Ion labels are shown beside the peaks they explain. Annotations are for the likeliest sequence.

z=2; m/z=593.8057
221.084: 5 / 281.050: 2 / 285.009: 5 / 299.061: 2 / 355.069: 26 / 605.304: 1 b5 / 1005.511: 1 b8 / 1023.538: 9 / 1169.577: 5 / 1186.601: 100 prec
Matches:
  RVYGELMRY, probable
Precursor mass error: +0.3 ppm
Intensity explained: 66%
Taxon: Homo sapiens
Precursor neutral mass: 1185.597 Da
Stretches of unproven order: R1-E5, L6-R8

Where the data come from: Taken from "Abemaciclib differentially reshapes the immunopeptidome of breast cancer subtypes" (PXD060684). Species: Homo sapiens. Proteolytic digestion was not part of the sample preparation. The peptides were measured on LTQ FT.